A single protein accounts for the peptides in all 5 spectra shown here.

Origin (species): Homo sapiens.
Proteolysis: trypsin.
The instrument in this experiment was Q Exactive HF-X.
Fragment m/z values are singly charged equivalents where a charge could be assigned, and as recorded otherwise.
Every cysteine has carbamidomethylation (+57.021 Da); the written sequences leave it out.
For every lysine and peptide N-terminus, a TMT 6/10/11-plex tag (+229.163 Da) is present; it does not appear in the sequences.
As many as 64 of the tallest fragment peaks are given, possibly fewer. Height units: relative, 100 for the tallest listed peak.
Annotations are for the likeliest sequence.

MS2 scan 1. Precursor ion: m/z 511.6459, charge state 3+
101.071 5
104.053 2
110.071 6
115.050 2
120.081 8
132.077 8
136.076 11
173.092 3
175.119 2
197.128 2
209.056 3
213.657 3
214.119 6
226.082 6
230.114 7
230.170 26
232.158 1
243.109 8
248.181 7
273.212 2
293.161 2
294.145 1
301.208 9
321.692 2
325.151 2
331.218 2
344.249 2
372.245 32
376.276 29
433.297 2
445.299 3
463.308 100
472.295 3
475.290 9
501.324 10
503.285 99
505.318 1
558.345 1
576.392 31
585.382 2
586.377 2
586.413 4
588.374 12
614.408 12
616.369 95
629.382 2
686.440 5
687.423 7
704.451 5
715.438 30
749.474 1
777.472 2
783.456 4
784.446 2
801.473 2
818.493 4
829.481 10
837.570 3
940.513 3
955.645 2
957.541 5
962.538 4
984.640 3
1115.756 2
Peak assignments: 376.28 y1 +K; 463.31 y2 +S; 232.16 y2^2; 576.39 y3 +L; 704.45 y4 +Q; 818.49 y5 +N; 301.21 b1 +A; 372.25 b2 +A; 503.29 b3 +M; 616.37 b4 +I; 715.44 b5 +V; 829.48 b6 +N; 957.54 b7 +Q; 445.30 y2-H2O; 686.44 y4-H2O; 687.42 y4-NH3; 801.47 y5-NH3; 940.51 b7-NH3; 273.21 a1; 344.25 a2; 475.29 a3; 588.37 a4; 214.12 int VN; 243.11 int NQ; 101.07 imm(Q); 104.05 imm(M); 230.17 whole tag
Interpretation: AAMIVNQLSK (confident)

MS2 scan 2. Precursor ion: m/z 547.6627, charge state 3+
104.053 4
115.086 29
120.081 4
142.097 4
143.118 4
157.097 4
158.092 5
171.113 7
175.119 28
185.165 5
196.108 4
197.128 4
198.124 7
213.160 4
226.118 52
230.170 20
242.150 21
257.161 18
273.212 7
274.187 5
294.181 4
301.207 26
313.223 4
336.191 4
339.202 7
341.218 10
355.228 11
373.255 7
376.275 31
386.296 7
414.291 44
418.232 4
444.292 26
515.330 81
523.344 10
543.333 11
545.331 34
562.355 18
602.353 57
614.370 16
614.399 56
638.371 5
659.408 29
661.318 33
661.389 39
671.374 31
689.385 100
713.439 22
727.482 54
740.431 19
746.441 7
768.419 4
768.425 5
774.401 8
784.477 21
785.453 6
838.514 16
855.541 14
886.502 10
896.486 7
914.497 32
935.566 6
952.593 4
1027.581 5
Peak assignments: 175.12 y1 +R; 274.19 y2 +V; 373.26 y3 +V; 444.29 y4 +A; 515.33 y5 +A; 614.40 y6 +V; 727.48 y7 +L; 855.54 y8 +Q; 952.59 y9 +P; 301.21 b1 +A; 414.29 b2 +L; 545.33 b3 +M; 602.35 b4 +G; 689.39 b5 +S; 914.50 b7 +PQ; 1027.58 b8 +L; 158.09 y1-NH3; 257.16 y2-NH3; 838.51 y8-NH3; 935.57 y9-NH3; 671.37 b5-H2O; 768.43 b6-H2O; 896.49 b7-H2O; 273.21 a1; 386.30 a2; 661.39 a5; 886.50 a7; 143.12 int VA-CO; 171.11 int VA; 185.17 int LV-CO; 198.12 int PQ-CO; 213.16 int LV; 226.12 int PQ; 242.15 int QL; 339.20 int PQL; 341.22 int QLV; 104.05 imm(M); 230.17 whole tag
Interpretation: ALMGSPQLVAAVVR (confident)

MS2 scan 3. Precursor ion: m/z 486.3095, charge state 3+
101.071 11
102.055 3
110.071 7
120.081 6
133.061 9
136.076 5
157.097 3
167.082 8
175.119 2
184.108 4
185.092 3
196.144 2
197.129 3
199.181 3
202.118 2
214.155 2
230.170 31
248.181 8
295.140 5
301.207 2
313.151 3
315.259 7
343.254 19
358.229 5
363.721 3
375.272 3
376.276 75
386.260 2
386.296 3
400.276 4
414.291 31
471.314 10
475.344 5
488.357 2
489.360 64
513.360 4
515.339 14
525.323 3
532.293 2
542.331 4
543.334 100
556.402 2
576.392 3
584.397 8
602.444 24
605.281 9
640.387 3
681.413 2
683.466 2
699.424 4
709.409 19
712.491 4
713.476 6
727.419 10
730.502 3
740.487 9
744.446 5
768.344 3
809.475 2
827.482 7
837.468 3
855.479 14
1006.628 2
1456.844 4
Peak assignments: 376.28 y1 +K; 489.36 y2 +L; 602.44 y3 +L; 730.50 y4 +Q; 343.25 b1 +L; 414.29 b2 +A; 543.33 b3 +E; 640.39 b4 +P; 727.42 b5 +S; 855.48 b6 +Q; 712.49 y4-H2O; 713.48 y4-NH3; 525.32 b3-H2O; 709.41 b5-H2O; 837.47 b6-H2O; 315.26 a1; 386.30 a2; 515.34 a3; 699.42 a5; 827.48 a6; 157.10 int PS-CO; 167.08 int PS-H2O; 185.09 int PS; 295.14 int PSQ-H2O; 313.15 int PSQ; 101.07 imm(Q); 102.06 imm(E); 230.17 whole tag
Interpretation: LAEPSQLLK (confident)

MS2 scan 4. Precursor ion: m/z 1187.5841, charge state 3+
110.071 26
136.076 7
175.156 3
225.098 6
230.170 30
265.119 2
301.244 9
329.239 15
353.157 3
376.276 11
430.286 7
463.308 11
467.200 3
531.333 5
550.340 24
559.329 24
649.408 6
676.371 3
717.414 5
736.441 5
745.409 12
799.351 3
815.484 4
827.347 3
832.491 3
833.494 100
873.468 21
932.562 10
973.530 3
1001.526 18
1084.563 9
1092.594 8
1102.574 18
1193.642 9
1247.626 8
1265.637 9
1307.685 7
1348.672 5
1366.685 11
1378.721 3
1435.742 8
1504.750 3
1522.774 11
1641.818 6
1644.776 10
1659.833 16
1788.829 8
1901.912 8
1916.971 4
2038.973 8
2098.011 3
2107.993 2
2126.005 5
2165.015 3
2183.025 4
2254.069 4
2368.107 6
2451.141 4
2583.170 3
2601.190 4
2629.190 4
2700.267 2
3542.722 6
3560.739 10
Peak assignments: 376.28 y1 +K; 463.31 y2 +S; 550.34 y3 +S; 649.41 y4 +V; 736.44 y5 +S; 833.49 y6 +P; 932.56 y7 +V; 1092.59 y8 +C; 1193.64 y9 +T; 1307.69 y10 +N; 1378.72 y11 +A; 1435.74 y12 +G; 1522.77 y13 +S; 1659.83 y14 +H; 1916.97 y17 +SGI; 329.24 b1 +V; 430.29 b2 +T; 559.33 b3 +E; 745.41 b4 +W; 873.47 b5 +Q; 1001.53 b6 +Q; 1102.57 b7 +T; 1265.64 b8 +Y; 1366.69 b9 +T; 1644.78 b11 +YD; 1788.83 b13 +SG; 1901.91 b14 +I; 2038.97 b15 +H; 2126.01 b16 +S; 2183.03 b17 +G; 2254.07 b18 +A; 2368.11 b19 +N; 2629.19 b21 +TC; 815.48 y6-H2O; 1504.75 y13-H2O; 1641.82 y14-H2O; 1084.56 b7-H2O; 1247.63 b8-H2O; 1348.67 b9-H2O; 2107.99 b16-H2O; 2165.02 b17-H2O; 2451.14 b20-H2O; 301.24 a1; 531.33 a3; 717.41 a4; 973.53 a6; 2098.01 a16; 2601.19 a21; 3560.74 precursor; 225.10 int HS; 265.12 int TY; 353.16 int HSGA; 110.07 imm(H); 136.08 imm(Y); 230.17 whole tag
Interpretation: VTEWQQTYTYDSGIHSGANTCVPSVSSK (confident)

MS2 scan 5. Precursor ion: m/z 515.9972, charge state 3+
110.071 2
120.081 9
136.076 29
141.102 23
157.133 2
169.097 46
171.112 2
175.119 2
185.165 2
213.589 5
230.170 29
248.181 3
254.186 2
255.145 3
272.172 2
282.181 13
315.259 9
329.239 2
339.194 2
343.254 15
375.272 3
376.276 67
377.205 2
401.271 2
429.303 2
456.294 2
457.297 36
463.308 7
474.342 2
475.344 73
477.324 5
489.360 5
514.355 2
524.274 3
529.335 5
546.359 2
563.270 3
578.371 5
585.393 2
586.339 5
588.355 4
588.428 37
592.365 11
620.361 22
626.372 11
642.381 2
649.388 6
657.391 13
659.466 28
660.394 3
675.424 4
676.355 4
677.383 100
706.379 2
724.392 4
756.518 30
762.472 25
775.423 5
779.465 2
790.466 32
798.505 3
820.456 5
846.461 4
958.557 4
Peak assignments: 376.28 y1 +K; 475.34 y2 +V; 588.43 y3 +I; 659.47 y4 +A; 756.52 y5 +P; 343.25 b1 +L; 457.30 b2 +N; 620.36 b3 +Y; 677.38 b4 +G; 790.47 b5 +I; 958.56 b7 +PA; 315.26 a1; 429.30 a2; 592.37 a3; 649.39 a4; 762.47 a5; 141.10 int PA-CO; 169.10 int PA; 171.11 int GI; 282.18 int IPA; 136.08 imm(Y); 230.17 whole tag
Interpretation: LNYGIPAIVK (confident)

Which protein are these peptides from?
Junction plakoglobin (JUP, P14923).

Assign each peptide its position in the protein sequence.
VTEWQQTYTYDSGIHSGANTCVPSVSSK (13-40), LAEPSQLLK (116-124), AAMIVNQLSK (162-171), ALMGSPQLVAAVVR (178-191), LNYGIPAIVK (478-487).

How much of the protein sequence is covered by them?
Residues covered: 71; residues in the protein: 745; coverage: 10%.